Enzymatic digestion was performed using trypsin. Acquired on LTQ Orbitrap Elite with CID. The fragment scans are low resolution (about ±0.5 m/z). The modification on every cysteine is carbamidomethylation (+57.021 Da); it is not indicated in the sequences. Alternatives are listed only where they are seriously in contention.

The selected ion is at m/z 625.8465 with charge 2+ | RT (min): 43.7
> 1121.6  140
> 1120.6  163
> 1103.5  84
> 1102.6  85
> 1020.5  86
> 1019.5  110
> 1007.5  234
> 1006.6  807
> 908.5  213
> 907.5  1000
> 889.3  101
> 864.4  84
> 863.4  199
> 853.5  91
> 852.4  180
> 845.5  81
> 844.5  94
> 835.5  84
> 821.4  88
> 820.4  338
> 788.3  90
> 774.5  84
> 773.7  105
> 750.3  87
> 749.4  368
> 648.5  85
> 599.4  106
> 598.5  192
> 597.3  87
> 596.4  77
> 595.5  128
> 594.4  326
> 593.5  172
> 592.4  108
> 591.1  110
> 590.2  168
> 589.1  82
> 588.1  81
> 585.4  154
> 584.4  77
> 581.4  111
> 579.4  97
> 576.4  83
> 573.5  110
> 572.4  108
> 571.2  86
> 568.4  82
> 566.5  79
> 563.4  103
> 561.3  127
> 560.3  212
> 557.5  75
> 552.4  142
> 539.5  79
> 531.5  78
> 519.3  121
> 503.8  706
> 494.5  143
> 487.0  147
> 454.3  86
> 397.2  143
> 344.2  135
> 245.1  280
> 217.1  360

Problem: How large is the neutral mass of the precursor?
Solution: Taking the proton mass 1.00728 off the m/z and then multiplying by 2 gives 1249.678 Da.

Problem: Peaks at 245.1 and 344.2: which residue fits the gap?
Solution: A difference of 99.1 is observed; it matches valine (V), residue mass 99.1.

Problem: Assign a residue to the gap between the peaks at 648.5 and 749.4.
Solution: Delta = 100.9; match: threonine (T) (residue mass 101.0).

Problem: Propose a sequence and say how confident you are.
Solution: MLVSATEMLKK
Estimated probability: 99%

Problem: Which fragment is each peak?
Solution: 519.3 = y4; 648.5 = y5; 749.4 = y6; 820.4 = y7; 907.5 = y8; 454.3 = y8^2+; 1006.6 = y9; 503.8 = y9^2+; 560.3 = y10^2+; 245.1 = b2; 344.2 = b3; 863.4 = b8; 1102.6 = y10-NH3; 217.1 = a2; 750.3 = y6 isotope; 821.4 = y7 isotope; 864.4 = b8 isotope; 908.5 = y8 isotope; 1007.5 = y9 isotope